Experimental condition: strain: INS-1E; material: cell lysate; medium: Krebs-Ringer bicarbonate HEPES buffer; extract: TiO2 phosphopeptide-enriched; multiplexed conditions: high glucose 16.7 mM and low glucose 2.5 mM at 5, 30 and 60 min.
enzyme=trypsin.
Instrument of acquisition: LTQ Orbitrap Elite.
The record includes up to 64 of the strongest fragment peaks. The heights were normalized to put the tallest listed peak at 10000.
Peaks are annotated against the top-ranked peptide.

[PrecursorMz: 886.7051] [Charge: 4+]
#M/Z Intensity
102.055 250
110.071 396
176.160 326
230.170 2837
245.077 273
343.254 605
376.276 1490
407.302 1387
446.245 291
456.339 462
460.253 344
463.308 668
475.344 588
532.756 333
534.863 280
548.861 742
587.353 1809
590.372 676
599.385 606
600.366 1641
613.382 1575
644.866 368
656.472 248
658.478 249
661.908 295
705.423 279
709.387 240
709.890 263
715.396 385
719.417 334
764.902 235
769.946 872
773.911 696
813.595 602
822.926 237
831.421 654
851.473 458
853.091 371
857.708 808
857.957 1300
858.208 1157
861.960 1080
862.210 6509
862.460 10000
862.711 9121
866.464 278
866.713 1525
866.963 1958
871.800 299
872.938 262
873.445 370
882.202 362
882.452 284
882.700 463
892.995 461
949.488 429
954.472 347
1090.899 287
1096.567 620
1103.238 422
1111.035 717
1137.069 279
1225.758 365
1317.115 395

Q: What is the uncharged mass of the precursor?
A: 3542.791 Da, which is the difference m/z − 1.00728 multiplied by 4.

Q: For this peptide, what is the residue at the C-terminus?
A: The residue is lysine (K).

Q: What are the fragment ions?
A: immonium E = 102.055 | immonium H = 110.071 | tag ion = 230.170 | internal DE = 245.077 | b1 = 343.254 | y1 = 376.276 | b3²⁺ = 407.302 | b2 = 456.339 | y2 = 463.308 | b6²⁺ = 548.861 | y6²⁺ = 587.353 | y3 = 600.366 | b7²⁺ = 613.382 | y7²⁺ = 644.866 | b8²⁺ = 661.908 | b9²⁺ = 705.423 | y8²⁺ = 709.387 | y8²⁺ isotope = 709.890 | y4 = 715.396 | y9-H2O²⁺ = 764.902 | b10²⁺ = 769.946 | y9²⁺ = 773.911 | b3 = 813.595 | y10²⁺ = 831.421 | b11²⁺ = 851.473 | precursor-H3PO4⁴⁺ = 862.210 | precursor-H3PO4⁴⁺ isotope = 862.460 | precursor-H3PO4⁴⁺ 2nd isotope = 862.711 | y11-H3PO4²⁺ = 872.938 | y11-H3PO4²⁺ isotope = 873.445 | precursor-H2O⁴⁺ = 882.202 | precursor-NH3⁴⁺ = 882.452 | precursor-NH3⁴⁺ isotope = 882.700 | b12-H3PO4²⁺ = 892.995 | y12-H3PO4²⁺ = 954.472 | y15-H3PO4²⁺ = 1111.035 | b16-H3PO4²⁺ = 1137.069 | b7 = 1225.758 | y19-H3PO4²⁺ = 1317.115

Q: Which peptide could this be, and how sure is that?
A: [+229.1629]-LLK[+229.1629]PGEEPSEYT[+79.9663]DEEDTK[+229.1629]DHSK[+229.1629] - 0.99

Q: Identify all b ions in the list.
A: b1, b2, b3, b6, b7, b8, b9, b10 and b11.

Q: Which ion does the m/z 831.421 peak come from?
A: The identity of the m/z 831.421 peak is y10²⁺: the last 10 residues (DEEDTKDHSK), charge 2+.